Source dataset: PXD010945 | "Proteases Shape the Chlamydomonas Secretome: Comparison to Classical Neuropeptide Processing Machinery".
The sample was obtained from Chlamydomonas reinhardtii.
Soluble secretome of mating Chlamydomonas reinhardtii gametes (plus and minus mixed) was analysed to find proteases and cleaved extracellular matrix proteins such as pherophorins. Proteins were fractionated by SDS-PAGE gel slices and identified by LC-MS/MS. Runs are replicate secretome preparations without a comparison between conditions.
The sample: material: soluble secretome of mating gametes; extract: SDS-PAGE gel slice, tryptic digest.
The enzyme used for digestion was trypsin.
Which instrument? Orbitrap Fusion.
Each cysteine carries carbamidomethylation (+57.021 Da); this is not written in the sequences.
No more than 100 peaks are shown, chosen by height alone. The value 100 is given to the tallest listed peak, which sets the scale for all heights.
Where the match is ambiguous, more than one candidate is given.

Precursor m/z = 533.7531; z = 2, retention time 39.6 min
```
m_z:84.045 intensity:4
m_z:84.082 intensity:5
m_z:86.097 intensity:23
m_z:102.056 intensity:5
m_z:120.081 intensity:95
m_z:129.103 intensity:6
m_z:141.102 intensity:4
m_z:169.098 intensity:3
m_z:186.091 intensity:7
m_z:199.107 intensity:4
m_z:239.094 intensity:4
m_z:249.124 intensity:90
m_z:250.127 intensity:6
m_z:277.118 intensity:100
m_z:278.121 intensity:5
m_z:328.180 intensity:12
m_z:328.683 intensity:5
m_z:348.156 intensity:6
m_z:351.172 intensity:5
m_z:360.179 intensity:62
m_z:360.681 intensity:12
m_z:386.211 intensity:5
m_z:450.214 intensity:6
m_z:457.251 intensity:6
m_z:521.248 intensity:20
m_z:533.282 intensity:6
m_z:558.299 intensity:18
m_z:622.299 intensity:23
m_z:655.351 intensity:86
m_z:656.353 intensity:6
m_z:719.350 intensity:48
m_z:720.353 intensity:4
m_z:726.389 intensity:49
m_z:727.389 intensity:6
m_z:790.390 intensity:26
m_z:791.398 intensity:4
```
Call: FEAPTAQM[Oxidation]R (99%)
PTMs: oxidation on M8 | Formula: C45H71N13O15S | Calculated mass: 1065.4913 Da | Mass error: +0.3 ppm | Intensity explained: 93% | Bond coverage: 5 of 8 | Neutral mass: 1065.492 Da
Peak assignments: b2+ (277.118) | immonium F (120.081) | a2+ (249.124) | y6-CH4SO+ (655.351) | y6++ (360.179) | y7-CH4SO+ (726.389) | y6+ (719.350) | y7+ (790.390) | y5+ (622.299) | y4+ (521.248) | y5-CH4SO+ (558.299) | y6++ M+1 (360.681) | y6-CH4SO++ (328.180) | b3+ (348.156) | a2+ M+1 (250.127) | y6-CH4SO+ M+1 (656.353) | y3+ (450.214) | y4-CH4SO+ (457.251) | y7-CH4SO+ M+1 (727.389) | immonium E (102.056) | y6-CH4SO++ M+1 (328.683) | y6-H2O++ (351.172) | b2+ M+1 (278.121) | int(AP-CO) (141.102) | int(PT) (199.107) | immonium E-H2O (84.045) | y6+ M+1 (720.353) | y7+ M+1 (791.398) | int(AP) (169.098)